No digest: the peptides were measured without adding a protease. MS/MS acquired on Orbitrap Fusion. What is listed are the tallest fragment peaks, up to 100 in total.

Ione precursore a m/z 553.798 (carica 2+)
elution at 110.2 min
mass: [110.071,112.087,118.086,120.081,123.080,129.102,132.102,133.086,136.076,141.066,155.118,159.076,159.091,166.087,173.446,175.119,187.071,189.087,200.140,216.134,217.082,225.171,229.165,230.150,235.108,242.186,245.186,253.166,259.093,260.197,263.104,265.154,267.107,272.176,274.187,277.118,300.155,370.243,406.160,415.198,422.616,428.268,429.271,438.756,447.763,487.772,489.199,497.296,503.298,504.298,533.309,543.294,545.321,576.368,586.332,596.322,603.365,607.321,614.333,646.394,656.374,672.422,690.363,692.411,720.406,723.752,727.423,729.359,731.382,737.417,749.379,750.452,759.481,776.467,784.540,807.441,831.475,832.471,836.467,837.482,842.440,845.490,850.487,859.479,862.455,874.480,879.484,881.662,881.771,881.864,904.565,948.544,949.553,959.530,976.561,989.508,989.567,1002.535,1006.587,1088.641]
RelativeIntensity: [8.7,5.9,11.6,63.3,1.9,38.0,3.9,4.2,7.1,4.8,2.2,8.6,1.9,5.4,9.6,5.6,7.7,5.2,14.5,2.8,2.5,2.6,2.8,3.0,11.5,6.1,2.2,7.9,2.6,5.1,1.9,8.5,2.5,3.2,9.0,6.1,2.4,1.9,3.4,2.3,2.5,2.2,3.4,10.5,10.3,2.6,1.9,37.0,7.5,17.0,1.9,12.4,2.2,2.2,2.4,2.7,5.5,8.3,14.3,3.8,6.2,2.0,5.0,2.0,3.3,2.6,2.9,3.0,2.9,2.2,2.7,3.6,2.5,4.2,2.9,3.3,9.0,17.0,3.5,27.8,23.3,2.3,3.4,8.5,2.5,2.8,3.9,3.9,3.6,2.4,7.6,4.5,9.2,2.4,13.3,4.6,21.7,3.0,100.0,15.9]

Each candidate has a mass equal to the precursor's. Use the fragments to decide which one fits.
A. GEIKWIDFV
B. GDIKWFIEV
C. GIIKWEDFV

(A)
Totals of matched b and y ions: 8 for A, 2 for B and 5 for C.

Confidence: 98%
Peak labels: 118.086 (y1), 265.154 (y2), 807.441 (y6), 187.071 (b2), 300.155 (b3), 614.333 (b5), 842.440 (b7), 989.508 (b8), 596.322 (b5-H2O), 159.076 (a2), 586.332 (a5), 120.081 (immonium F), 159.091 (immonium W)